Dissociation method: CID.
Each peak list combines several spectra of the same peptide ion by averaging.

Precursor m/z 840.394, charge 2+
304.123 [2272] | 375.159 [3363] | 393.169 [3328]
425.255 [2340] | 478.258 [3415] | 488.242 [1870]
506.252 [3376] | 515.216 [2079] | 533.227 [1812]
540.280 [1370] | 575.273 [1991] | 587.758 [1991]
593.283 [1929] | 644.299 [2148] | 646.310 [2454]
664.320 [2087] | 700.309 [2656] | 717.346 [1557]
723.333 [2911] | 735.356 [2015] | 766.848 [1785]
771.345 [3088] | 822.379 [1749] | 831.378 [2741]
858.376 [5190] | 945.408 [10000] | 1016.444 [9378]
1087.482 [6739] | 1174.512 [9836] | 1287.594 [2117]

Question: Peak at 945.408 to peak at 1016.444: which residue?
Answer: Gap: 71.036 | Match: alanine (A) | Residue mass: 71.037

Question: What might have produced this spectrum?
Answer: FSSALSAASSAC(cam)DHIR
Posterior probability: 99%

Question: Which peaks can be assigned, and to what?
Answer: 304.123 b3-H2O, 375.159 b4-H2O, 393.169 b4, 425.255 y3, 478.258 a5, 488.242 b5-H2O, 506.252 b5, 540.280 y4, 575.273 b6-H2O, 587.758 y11(2+), 593.283 b6, 644.299 y12(2+), 646.310 b7-H2O, 664.320 b7, 700.309 y5, 717.346 b8-H2O, 723.333 y14(2+), 735.356 b8, 766.848 y15(2+), 771.345 y6, 822.379 b9, 831.378 parent-H2O(2+), 858.376 y7, 945.408 y8, 1016.444 y9, 1087.482 y10, 1174.512 y11, 1287.594 y12

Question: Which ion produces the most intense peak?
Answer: The peak at m/z 945.408 belongs to y8, i.e. the last 8 residues (SSACDHIR), charge 1+.

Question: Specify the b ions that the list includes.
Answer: b4, b5, b6, b7, b8 and b9.

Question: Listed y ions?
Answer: y3, y4, y5, y6, y7, y8, y9, y10, y11, y12, y14 and y15.